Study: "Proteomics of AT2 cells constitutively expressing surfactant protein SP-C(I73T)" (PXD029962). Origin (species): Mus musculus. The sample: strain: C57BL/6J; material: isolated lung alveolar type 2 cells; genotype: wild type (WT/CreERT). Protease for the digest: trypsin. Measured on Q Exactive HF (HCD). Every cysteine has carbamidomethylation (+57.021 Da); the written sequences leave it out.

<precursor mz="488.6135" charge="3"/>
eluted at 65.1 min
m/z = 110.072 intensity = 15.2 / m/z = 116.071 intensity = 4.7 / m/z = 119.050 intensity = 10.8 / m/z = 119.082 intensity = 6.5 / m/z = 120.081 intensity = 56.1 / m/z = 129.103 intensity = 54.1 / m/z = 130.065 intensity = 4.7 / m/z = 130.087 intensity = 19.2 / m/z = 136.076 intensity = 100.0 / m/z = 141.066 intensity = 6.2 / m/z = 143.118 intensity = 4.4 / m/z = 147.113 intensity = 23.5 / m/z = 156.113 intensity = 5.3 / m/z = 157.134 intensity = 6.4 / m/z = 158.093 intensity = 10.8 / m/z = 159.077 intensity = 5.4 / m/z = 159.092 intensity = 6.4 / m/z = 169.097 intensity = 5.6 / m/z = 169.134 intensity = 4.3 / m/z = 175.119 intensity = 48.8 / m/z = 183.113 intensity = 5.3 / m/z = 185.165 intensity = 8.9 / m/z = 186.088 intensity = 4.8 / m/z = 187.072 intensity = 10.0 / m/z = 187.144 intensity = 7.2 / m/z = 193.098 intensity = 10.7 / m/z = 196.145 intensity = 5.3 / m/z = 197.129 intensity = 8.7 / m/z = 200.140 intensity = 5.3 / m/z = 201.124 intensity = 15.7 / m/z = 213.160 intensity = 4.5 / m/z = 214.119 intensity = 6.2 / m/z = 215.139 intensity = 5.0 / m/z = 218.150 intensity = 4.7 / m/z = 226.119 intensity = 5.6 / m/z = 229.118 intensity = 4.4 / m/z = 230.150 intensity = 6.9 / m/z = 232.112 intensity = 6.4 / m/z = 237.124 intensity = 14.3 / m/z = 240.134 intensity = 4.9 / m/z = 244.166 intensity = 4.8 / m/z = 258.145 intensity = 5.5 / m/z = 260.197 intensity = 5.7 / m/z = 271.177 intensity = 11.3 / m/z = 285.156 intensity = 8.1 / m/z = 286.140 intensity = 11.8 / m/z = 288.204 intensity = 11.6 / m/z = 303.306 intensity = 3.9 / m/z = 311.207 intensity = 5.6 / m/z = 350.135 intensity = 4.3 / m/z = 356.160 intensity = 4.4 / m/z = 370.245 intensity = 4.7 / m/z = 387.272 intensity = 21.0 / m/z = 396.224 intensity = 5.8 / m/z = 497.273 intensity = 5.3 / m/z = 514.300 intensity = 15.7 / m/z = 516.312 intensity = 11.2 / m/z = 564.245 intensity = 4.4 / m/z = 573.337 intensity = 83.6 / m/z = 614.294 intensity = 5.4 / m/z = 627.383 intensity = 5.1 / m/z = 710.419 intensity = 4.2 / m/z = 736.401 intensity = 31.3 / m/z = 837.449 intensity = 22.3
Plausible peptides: {"TKVNALTYGEVLR": "confident, 98%"}
PTMs: none; Calculated mass: 1462.8144 Da; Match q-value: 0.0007; From protein: Engulfment and cell motility protein 3 (Elmo3, Q8BYZ7); Stretches of unproven order: T1-K2, V3-A5
Peak assignments: immonium Y (136.076), y1-NH3 (158.093), int(GE-CO) (159.077), y1 (175.119), int(VL-CO) (185.165), int(NA) (186.088), int(GE) (187.072), int(LT-CO) (187.144), int(LT-H2O) (197.129), int(EV-CO) (201.124), int(VL) (213.160), int(VN) (214.119), int(LT) (215.139), int(EV) (229.118), b2 (230.150), y2-NH3 (271.177), int(VNA) (285.156), int(GEV) (286.140), y2 (288.204), b3-H2O (311.207), int(YGE) (350.135), y3-NH3 (370.245), y3 (387.272), b5-NH3 (497.273), b5 (514.300), y4 (516.312), y5 (573.337), b6 (627.383), b7-H2O (710.419), y6 (736.401), y7 (837.449)